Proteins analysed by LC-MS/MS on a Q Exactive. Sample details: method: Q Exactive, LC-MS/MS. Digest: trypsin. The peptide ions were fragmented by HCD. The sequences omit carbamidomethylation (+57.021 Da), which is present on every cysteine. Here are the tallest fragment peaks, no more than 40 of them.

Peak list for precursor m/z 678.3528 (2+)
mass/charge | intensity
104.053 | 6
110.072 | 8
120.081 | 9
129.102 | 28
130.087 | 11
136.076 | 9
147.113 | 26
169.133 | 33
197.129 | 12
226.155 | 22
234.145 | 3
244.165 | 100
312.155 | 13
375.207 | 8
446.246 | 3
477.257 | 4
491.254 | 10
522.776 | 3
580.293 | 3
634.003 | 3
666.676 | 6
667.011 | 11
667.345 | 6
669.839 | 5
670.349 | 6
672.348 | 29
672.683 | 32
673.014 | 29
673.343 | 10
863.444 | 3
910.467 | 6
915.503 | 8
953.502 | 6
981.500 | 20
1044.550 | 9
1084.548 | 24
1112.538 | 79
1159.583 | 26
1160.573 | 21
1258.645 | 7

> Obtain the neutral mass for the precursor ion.
1354.691 Da, calculated as (m/z − 1.00728) × 2.

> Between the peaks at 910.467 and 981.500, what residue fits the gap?
The gap comes to 71.033. The residue that fits is alanine (A), residue mass 71.037.

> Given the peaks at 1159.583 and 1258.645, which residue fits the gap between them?
Peak-to-peak difference 99.062; matches valine (V), residue mass 99.068.

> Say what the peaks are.
147.113: y1 +K; 244.165: y2 +P; 375.207: y3 +M; 446.246: y4 +A; 915.503: y8; 1044.550: y9 +E; 522.776: y9 2+; 1159.583: y10 +D; 580.293: y10 2+; 1258.645: y11 +V; 197.129: b2 +PV; 312.155: b3 +D; 910.467: b8; 981.500: b9 +A; 491.254: b9 2+; 1112.538: b10 +M; 129.102: y1-H2O; 130.087: y1-NH3; 226.155: y2-H2O; 169.133: a2; 953.502: a9; 1084.548: a10; 669.839: parent-NH3 2+; 104.053: Imm-M

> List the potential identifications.
PVDEALREAMPK
Probability: 0.99
Alternative assignments: none